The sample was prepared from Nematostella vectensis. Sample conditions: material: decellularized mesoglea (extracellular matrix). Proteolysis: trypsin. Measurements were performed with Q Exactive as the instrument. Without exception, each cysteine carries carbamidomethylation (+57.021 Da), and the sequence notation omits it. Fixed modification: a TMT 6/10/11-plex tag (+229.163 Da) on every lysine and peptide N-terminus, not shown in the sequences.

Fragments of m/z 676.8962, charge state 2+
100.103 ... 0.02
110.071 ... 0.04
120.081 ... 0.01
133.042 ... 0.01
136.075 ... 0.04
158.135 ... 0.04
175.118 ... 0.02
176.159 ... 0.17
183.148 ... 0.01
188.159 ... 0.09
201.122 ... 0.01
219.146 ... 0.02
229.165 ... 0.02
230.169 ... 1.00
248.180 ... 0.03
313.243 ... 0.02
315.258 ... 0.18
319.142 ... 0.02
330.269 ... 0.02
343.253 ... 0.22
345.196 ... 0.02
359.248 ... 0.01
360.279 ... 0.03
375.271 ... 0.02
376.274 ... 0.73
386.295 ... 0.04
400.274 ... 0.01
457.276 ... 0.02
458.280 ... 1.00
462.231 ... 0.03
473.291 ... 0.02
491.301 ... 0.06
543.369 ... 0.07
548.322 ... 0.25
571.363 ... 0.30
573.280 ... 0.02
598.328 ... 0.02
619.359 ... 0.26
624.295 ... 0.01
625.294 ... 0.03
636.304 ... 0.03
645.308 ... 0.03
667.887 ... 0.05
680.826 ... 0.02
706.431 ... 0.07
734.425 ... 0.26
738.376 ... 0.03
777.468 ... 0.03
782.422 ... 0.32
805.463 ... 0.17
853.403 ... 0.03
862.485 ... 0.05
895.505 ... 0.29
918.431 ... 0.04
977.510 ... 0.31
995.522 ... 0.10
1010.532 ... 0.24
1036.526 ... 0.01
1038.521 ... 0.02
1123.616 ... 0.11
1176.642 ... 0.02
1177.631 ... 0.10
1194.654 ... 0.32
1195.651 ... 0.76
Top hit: LDIYAGDK
Confidence: almost certain, 99%
Competing matches: none found
Molecular formula: C56[13C]8H103N11[15N]2O18
Theoretical neutral mass: 1351.7753 Da
Explained intensity: 71%
Bond coverage: 7 of 7
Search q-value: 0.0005
Protein: Actin-related protein 2/3 complex subunit (NEMVEDRAFT_v1g236117, A7SZA7)
Residues: 335-342
Taxon: Nematostella vectensis
Precursor neutral mass: 1351.778 Da
Residues whose order the peaks leave open: none
Annotated peaks:
ion	m/z
imm(Y)	136.075
tag ion	230.169
a1	315.258
b1	343.253
y1-NH3	359.248
y1	376.274
b2	458.280
y2-H2O	473.291
y2	491.301
a3	543.369
y3	548.322
b3	571.363
y4	619.359
prec-H2O++	667.887
a4	706.431
b4	734.425
a5	777.468
y5	782.422
b5	805.463
b6	862.485
y6	895.505
b7	977.510
y7	1010.532